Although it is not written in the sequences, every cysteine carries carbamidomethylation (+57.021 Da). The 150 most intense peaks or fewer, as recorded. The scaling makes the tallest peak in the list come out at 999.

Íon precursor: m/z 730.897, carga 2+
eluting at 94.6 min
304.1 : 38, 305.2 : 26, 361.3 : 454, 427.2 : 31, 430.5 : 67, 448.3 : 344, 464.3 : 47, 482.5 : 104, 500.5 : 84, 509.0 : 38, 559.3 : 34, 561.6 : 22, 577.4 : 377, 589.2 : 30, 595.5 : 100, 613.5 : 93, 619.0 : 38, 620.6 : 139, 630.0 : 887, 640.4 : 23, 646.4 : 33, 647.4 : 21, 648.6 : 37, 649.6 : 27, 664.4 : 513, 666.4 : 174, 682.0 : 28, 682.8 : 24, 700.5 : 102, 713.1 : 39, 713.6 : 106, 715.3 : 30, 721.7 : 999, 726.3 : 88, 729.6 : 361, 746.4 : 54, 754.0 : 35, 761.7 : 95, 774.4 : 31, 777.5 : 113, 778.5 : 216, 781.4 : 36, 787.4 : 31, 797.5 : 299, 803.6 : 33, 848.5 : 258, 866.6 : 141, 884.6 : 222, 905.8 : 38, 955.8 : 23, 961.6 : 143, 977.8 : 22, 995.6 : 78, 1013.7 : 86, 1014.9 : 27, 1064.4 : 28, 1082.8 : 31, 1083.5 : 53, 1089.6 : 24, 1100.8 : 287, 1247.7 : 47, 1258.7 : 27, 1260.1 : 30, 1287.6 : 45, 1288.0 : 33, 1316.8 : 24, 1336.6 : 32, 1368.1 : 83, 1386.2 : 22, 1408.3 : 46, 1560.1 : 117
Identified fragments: 361.3: y3 +GER, 448.3: y4 +S, 577.4: y5 +E, 664.4: y6 +S, 777.5: y7 +I, 848.5: y8 +A, 961.6: y9 +L, 630.0: y12++ +PSI, 500.5: b5, 613.5: b6 +L, 797.5: b8 +AI, 884.6: b9 +S, 1013.7: b10 +E, 1100.8: b11 +S, 559.3: y5-H2O, 646.4: y6-H2O, 482.5: b5-H2O, 595.5: b6-H2O, 666.4: b7-H2O, 866.6: b9-H2O, 995.6: b10-H2O, 1082.8: b11-H2O, 721.7: prec-H2O++
Leading candidate: TTPSILAISESGER [99%]
Elemental formula: C61H105N17O24
Theoretical neutral mass: 1459.7518 Da
Bonds covered: 8 of 13
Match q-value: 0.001
Protein: Chaperone protein DnaK (dnaK, A0A975GEU7)
Species: Desulfonema limicola
Precursor neutral mass: 1459.779 Da

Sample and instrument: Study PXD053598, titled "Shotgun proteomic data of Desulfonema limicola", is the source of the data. Sampled organism(s): Desulfonema limicola str. Jadebusen. The peptides result from digestion with trypsin. MS/MS acquired on Bruker Daltonics amaZon series. Low-resolution MS/MS; allow 0.5 m/z on fragment masses.